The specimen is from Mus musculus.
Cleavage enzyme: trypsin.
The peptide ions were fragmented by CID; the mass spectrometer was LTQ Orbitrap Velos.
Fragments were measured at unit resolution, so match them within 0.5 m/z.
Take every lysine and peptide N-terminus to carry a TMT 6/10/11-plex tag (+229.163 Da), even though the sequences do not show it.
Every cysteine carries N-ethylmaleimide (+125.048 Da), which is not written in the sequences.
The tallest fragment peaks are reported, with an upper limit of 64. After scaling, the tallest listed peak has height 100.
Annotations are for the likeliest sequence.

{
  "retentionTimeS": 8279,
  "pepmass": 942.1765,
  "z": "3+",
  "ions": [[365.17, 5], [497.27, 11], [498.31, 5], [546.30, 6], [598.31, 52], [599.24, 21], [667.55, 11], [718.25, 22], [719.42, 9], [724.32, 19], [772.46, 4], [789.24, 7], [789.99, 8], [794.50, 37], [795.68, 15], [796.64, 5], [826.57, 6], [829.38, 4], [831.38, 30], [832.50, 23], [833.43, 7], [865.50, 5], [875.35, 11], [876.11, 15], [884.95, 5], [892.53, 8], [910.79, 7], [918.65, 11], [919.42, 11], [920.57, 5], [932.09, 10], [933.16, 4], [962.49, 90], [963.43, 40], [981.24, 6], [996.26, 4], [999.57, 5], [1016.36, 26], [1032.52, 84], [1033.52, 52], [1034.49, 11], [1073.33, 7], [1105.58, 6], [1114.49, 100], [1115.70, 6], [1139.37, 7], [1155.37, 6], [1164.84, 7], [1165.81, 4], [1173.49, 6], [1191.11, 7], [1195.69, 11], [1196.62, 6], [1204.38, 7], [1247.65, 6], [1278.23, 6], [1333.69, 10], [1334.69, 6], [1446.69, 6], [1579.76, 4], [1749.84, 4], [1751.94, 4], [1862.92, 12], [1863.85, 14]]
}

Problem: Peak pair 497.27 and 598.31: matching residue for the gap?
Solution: The separation is 101.04, consistent with threonine (T) at residue mass 101.05.

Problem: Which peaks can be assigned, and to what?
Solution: 497.27 -> y4+; 598.31 -> y5+; 794.50 -> y7+; 865.50 -> y8+; 962.49 -> y9+; 772.46 -> b6+; 919.42 -> b7+; 1032.52 -> b8+; 1333.69 -> b11+; 667.55 -> b11++; 1446.69 -> b12+; 724.32 -> b12++; 1749.84 -> b15+; 875.35 -> b15++; 1862.92 -> b16+; 932.09 -> b16++; 1016.36 -> b18++; 1114.49 -> b20++; 1164.84 -> b21++; 1173.49 -> y11-NH3+; 498.31 -> y4+ M+1; 599.24 -> y5+ M+1; 795.68 -> y7+ M+1; 920.57 -> b7+ M+1; 963.43 -> y9+ M+1; 1033.52 -> b8+ M+1; 1334.69 -> b11+ M+1; 1863.85 -> b16+ M+1

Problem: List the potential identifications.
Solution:
1) TGANAQFLPGFLMGDLPAPVTPQPR | 99%

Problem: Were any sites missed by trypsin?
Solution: No.

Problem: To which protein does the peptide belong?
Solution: Nucleoporin NUP35 (Nup35, Q8R4R6), residues 28 to 52.